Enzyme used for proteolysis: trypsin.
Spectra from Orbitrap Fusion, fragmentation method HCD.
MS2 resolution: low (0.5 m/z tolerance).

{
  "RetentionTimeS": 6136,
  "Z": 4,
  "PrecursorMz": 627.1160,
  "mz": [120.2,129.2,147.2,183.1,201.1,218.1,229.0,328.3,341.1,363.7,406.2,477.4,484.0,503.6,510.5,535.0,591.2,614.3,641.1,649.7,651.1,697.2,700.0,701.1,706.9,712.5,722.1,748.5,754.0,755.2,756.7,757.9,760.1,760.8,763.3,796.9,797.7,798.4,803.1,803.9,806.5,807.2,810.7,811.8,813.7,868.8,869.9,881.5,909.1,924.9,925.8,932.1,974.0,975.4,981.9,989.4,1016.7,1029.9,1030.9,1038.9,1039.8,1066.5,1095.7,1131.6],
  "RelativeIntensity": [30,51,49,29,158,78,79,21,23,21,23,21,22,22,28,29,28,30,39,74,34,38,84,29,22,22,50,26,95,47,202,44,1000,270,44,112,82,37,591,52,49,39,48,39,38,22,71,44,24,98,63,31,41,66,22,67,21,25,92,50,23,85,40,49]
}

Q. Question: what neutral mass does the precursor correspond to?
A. 2504.435 Da, which is the difference m/z − 1.00728 multiplied by 4.

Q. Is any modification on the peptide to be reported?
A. Nope.

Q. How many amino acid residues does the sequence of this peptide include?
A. It has 22 residues.

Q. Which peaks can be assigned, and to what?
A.
* 147.2 = y1
* 201.1 = a2 or y2-NH3
* 218.1 = y2
* 229.0 = b2
* 700.0 = y12 2+
* 754.0 = y20-H2O 3+
* 756.7 = y13 2+
* 760.1 = y20 3+
* 796.9 = y21-H2O 3+
* 803.1 = y21 3+
* 924.9 = b16 2+

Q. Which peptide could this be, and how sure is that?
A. VENGRPDLIITLREEILNVIAK (confidence 99%)

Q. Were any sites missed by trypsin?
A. 1 (after R13).

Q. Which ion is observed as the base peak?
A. m/z 760.1 is labelled y20 3+, which refers to the last 20 residues (NGRPDLIITLREEILNVIAK), charge 3+.

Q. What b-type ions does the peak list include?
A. b2 and b16.